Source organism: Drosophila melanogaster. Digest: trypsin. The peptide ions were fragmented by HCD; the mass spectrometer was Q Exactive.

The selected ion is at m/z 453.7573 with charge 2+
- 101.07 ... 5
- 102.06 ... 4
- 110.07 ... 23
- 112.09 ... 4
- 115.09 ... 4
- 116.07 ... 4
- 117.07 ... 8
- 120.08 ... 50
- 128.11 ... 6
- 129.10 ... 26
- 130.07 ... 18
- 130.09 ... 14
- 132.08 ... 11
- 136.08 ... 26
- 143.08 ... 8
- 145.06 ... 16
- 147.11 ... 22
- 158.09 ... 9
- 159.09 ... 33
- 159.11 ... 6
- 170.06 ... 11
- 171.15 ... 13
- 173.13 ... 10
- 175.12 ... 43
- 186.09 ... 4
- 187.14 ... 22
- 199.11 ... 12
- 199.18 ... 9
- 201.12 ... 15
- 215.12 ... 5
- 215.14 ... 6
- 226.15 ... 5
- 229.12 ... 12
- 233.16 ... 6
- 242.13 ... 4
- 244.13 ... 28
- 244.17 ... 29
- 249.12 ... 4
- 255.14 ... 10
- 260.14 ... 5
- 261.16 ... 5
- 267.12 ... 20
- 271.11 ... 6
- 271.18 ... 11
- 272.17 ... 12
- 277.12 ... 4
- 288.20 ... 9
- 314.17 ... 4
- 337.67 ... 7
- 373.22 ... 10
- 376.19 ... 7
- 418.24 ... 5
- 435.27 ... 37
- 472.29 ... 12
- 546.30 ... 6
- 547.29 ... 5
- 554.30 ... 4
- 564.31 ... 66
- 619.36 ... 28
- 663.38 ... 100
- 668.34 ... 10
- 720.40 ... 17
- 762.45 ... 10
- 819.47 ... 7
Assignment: SGVVEFLR
Match probability: 0.99
PTMs: none; Formula: C41H67N11O12; Calculated mass: 905.4971 Da; Mass error: +3.3 ppm; Bond coverage: 7 of 7; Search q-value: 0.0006; Taxon: Drosophila melanogaster; Cleavage: one end was not made by the enzyme; Order taken from the database: none
Annotation:
102.06 → immonium E
112.09 → immonium R-NH3
117.07 → a2
120.08 → immonium F
145.06 → b2
158.09 → y1-NH3
175.12 → y1
201.12 → int(VE-CO)
229.12 → int(VE)
233.16 → int(FL-CO)
244.13 → b3
249.12 → int(EF-CO)
261.16 → int(FL)
271.18 → y2-NH3
277.12 → int(EF)
288.20 → y2
373.22 → y6-NH3^2+
376.19 → int(VEF)
418.24 → y3-NH3
435.27 → y3
546.30 → y4-H2O
564.31 → y4
663.38 → y5
762.45 → y6
819.47 → y7